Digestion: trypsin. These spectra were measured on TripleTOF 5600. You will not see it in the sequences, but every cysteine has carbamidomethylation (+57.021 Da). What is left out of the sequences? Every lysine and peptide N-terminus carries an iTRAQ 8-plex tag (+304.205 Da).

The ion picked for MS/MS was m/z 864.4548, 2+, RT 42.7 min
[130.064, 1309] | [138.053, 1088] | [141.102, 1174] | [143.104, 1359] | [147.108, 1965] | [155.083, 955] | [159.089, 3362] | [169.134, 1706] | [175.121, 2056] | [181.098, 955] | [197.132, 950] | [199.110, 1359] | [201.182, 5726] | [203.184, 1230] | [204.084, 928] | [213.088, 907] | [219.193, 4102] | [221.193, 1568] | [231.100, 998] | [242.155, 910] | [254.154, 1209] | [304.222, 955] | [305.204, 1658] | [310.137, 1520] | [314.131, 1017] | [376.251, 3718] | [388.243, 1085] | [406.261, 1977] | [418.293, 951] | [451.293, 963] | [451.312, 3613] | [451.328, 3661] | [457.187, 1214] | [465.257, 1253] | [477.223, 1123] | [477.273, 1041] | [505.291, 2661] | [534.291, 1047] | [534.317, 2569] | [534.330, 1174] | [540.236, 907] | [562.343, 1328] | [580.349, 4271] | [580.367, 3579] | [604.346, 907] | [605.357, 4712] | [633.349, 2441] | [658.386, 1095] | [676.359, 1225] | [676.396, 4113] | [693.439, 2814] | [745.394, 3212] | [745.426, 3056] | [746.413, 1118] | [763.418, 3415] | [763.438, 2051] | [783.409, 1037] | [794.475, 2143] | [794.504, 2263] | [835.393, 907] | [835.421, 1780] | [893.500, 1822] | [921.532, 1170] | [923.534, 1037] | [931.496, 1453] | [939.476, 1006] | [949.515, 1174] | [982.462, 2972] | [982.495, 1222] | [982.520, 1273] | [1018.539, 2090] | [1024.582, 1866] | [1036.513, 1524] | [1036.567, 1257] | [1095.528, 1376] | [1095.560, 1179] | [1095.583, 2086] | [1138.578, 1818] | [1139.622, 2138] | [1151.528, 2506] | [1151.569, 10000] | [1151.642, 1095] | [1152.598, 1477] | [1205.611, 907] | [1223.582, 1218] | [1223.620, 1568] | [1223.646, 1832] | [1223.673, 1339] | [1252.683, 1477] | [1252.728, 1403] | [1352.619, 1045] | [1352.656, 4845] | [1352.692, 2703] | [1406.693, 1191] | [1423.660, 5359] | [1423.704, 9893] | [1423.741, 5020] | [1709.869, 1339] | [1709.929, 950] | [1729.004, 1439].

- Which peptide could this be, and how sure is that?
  {"AEQLFSSALCAAR": 0.99}

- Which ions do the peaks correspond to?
  175.12 y1, 376.25 b1, 477.22 y4, 505.29 b2, 605.36 a3, 633.35 b3, 893.50 b5, 1095.56 y10, 1205.61 y11-H2O, 1223.62 y11, 1352.66 y12

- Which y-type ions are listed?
  y1, y4, y10, y11 and y12.

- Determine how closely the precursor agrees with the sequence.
  Compared with the calculated m/z (864.4562), the error amounts to -1.7 ppm.